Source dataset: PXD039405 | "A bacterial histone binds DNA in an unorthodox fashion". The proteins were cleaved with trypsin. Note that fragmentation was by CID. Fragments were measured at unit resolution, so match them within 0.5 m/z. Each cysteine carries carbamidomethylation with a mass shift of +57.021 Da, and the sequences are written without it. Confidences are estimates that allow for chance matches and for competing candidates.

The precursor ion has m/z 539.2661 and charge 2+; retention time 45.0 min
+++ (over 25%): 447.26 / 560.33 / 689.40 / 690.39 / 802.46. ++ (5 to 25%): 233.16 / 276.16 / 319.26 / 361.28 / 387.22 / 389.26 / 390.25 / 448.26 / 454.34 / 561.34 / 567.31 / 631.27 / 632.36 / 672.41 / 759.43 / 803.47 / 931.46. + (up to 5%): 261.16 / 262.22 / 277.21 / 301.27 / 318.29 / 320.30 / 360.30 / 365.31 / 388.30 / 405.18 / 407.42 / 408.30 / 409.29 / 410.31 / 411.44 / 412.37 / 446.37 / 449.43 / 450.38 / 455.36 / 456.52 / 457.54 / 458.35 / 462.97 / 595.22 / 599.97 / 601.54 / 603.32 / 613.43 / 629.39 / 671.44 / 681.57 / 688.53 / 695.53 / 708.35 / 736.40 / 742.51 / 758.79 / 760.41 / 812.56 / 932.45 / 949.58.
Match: AGM[Oxidation]IEIQGDK, probability 99%
Mods: oxidation on M3 | Formula: C44H76N12O17S | Theoretical neutral mass: 1076.5172 Da | Precursor mass error: +0.4 ppm | Share of listed intensity explained: 77% | Backbone bonds with an ion: 7 of 9 | Organism: Bdellovibrio bacteriovorus | Neutral mass: 1076.518 Da | Order not fixed by the main ion series: A1-G2, D9-K10
Assignments:
  262.22 y2
  276.16 b3
  301.27 y3-H2O
  319.26 y3
  361.28 a4
  389.26 b4
  447.26 y4
  448.26 y4 isotope
  560.33 y5
  561.34 y5 isotope
  603.32 a6
  613.43 b6-H2O
  631.27 b6
  632.36 b6 isotope
  671.44 y6-H2O
  672.41 y6-NH3
  689.40 y6
  690.39 y6 isotope
  759.43 b7
  760.41 b7 isotope
  802.46 y7
  803.47 y7 isotope
  949.58 y8